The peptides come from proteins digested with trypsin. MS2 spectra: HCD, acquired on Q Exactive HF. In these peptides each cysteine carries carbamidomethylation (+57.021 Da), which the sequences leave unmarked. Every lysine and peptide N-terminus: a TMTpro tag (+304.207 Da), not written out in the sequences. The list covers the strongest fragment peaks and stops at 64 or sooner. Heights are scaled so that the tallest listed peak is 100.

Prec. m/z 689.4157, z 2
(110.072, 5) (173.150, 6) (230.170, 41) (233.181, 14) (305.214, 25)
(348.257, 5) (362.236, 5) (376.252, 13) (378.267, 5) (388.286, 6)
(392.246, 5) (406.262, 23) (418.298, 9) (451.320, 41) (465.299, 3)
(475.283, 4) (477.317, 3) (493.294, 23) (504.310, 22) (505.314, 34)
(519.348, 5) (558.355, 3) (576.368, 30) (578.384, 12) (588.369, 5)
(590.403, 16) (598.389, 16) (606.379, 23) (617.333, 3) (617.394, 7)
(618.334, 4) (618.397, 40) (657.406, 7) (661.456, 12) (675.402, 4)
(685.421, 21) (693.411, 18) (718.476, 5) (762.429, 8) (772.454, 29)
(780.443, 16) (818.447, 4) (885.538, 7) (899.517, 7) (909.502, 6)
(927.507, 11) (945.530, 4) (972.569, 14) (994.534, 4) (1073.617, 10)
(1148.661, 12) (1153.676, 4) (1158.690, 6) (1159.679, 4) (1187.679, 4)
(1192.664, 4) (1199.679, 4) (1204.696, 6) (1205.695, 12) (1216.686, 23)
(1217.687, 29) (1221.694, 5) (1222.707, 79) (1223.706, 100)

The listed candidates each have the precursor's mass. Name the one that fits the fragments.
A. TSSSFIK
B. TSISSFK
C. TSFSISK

Choice B, TSISSFK.

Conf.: high
Also possible: TSLSSFK (very low)
What each peak is (top candidate): 451.320 -> y1 | 598.389 -> y2 | 685.421 -> y3 | 772.454 -> y4 | 885.538 -> y5 | 972.569 -> y6 | 406.262 -> b1 | 493.294 -> b2 | 606.379 -> b3 | 693.411 -> b4 | 780.443 -> b5 | 927.507 -> b6 | 475.283 -> b2-H2O | 588.369 -> b3-H2O | 675.402 -> b4-H2O | 762.429 -> b5-H2O | 909.502 -> b6-H2O | 378.267 -> a1 | 465.299 -> a2 | 578.384 -> a3 | 899.517 -> a6 | 305.214 -> whole tag